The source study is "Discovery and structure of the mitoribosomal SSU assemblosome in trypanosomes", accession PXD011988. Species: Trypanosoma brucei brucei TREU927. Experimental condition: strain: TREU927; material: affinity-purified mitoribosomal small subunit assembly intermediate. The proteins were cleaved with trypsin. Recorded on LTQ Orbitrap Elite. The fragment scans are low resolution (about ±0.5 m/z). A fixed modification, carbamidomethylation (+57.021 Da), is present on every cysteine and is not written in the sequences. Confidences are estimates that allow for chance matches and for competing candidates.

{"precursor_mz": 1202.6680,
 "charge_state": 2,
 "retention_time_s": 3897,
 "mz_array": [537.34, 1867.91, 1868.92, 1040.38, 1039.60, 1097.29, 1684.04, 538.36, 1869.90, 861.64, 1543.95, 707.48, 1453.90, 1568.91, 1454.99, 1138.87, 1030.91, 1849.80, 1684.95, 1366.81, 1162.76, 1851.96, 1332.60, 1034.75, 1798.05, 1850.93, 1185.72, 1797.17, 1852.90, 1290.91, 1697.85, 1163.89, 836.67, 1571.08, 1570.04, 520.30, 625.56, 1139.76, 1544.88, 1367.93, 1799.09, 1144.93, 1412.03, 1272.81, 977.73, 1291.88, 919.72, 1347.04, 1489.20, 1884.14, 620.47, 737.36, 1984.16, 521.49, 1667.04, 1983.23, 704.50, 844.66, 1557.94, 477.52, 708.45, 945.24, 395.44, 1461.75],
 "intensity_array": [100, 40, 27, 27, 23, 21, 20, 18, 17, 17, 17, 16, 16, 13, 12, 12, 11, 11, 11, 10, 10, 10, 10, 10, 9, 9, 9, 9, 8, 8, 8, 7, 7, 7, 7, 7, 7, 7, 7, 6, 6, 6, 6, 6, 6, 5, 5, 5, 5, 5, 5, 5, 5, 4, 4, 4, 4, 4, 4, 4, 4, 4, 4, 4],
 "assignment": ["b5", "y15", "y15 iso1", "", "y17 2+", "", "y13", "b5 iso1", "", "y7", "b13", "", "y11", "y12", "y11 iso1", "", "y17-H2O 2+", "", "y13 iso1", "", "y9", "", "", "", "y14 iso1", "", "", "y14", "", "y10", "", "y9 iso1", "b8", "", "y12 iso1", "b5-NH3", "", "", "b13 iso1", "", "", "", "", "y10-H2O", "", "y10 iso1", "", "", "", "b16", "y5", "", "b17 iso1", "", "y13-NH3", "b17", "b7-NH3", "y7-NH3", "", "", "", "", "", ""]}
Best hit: VLNPLAIDDYKWDQLVVFKK 99%
PTMs: none
Chemical formula: C115H178N26O30
Precursor mass error: +0.5 ppm
Backbone bonds with an ion: 12 of 19
Stretches of unproven order: V1-N3, P4-L5, W12-D13, Q14-L15, F18-K20